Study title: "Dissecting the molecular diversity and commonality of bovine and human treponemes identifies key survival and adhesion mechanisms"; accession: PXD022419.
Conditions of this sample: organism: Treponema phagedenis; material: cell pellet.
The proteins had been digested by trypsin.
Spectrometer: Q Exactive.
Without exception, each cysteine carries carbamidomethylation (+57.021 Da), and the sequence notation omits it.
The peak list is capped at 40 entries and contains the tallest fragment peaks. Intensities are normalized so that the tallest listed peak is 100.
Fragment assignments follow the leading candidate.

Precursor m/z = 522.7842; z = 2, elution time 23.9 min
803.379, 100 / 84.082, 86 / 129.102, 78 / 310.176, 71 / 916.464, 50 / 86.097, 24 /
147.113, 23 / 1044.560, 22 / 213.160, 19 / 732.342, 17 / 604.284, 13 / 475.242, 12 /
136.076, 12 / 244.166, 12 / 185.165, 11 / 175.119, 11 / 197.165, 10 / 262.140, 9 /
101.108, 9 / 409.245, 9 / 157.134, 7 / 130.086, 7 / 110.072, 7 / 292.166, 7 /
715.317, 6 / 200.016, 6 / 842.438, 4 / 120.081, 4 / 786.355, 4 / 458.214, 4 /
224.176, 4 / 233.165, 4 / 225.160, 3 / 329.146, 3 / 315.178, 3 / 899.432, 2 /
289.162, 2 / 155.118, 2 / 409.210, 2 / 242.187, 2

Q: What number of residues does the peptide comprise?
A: 8 amino acid residues.

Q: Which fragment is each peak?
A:
  803.379 y6
  84.082 immonium K-NH3
  916.464 y7
  86.097 immonium L/I
  1044.560 p
  732.342 y5
  604.284 y4
  475.242 y3
  175.119 y1
  101.108 a1
  715.317 y5-NH3
  786.355 y6-NH3
  458.214 y3-NH3
  224.176 b2-H2O
  225.160 b2-NH3
  329.146 int AQE
  899.432 y7-NH3
  289.162 y2
  242.187 b2

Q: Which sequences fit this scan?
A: KLAQEWNR [99%]

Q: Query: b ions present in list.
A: b2.

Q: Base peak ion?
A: m/z 803.379 = y6; the last 6 residues (AQEWNR), charge 1+.

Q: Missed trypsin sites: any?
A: 1 found, after K1.

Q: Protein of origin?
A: TRAP transporter substrate-binding protein DctP (FUT82_07170, A0AAE6ITT1, Treponema phagedenis), residues 46 to 53 (not unique: other genes encoding it, 1).